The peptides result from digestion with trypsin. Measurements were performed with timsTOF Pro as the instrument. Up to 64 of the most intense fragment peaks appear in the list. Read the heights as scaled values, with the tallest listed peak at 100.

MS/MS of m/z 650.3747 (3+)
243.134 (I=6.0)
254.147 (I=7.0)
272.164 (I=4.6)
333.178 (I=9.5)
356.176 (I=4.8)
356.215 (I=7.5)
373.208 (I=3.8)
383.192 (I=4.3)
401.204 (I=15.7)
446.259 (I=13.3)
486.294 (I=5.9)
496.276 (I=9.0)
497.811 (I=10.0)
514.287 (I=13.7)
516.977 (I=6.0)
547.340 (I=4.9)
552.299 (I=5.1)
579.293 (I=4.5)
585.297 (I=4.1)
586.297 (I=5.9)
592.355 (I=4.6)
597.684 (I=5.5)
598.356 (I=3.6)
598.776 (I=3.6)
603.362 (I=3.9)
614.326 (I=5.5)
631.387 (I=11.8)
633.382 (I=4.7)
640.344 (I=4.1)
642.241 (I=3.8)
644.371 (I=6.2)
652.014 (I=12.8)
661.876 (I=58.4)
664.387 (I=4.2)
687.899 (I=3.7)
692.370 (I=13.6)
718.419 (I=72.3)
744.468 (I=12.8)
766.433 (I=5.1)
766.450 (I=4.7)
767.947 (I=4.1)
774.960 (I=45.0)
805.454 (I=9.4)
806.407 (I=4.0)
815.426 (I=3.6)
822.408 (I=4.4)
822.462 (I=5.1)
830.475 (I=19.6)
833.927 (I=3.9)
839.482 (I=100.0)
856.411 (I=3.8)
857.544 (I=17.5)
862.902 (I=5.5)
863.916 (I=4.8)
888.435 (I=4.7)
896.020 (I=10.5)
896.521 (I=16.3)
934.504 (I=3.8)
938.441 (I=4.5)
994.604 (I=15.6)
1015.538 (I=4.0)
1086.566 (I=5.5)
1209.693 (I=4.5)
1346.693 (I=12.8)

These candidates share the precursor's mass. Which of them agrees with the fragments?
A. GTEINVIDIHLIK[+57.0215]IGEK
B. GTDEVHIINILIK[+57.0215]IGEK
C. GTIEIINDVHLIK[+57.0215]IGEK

C, GTIEIINDVHLIK[+57.0215]IGEK. Totals of matched b and y ions: 11 for A, 6 for B and 16 for C.

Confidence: probable, 90%
Labelled peaks: 839.482 is y(14)^2, 718.419 is y(12)^2, 661.876 is y(11)^2, 774.960 is y(13)^2, 830.475 is y(14)-H2O^2, 857.544 is y(7), 896.521 is y(15)^2 iso1, 401.204 is b(4), 994.604 is y(8), 514.287 is b(5), 446.259 is y(4), 744.468 is y(6), 631.387 is y(5), 896.020 is y(15)^2, 497.811 is y(8)^2, 333.178 is y(3), 496.276 is b(5)-H2O, 254.147 is b(3)-H2O, 644.371 is p-H2O^3, 243.134 is internal-IE, 486.294 is a(5), 597.684 is y(15)^3, 547.340 is y(9)^2, 766.450 is y(13)-NH3^2, 272.164 is b(3), 383.192 is b(4)-H2O, 373.208 is a(4)